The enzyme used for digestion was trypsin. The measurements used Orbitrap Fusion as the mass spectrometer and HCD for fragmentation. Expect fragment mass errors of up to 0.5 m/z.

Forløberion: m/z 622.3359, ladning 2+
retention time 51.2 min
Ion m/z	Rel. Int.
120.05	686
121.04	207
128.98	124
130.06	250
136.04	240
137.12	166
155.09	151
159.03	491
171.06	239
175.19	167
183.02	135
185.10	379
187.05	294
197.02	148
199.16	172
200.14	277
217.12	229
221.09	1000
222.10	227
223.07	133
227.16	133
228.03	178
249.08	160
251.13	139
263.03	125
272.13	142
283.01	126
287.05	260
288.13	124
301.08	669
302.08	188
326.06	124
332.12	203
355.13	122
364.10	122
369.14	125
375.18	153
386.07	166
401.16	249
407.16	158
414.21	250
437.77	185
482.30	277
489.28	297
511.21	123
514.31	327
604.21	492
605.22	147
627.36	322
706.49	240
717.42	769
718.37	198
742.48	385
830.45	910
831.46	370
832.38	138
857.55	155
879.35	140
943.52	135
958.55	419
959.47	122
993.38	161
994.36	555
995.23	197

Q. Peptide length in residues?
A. Peptide length = 11 residues.

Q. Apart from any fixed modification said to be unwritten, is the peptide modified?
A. Modifications to report: none.

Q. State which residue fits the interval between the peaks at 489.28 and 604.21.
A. Here the gap is 114.93, a match for aspartate (D) with its residue mass of 115.03.

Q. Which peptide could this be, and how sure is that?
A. {"DANILIDTVNR": "99%"}

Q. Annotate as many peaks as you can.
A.
y1: 175.19
y4: 489.28
y5: 604.21
y6: 717.42
y7: 830.45
y8: 943.52
b2: 187.05
b3: 301.08
b4: 414.21
y2-NH3: 272.13
b3-H2O: 283.01
a2: 159.03
y5+i: 605.22
y6+i: 718.37
y7+i: 831.46

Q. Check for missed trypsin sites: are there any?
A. Count: 0.

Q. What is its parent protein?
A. Uncharacterized protein YGL117W (YGL117W, P53133), residues 179 to 189.

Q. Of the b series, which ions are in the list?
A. b2, b3 and b4.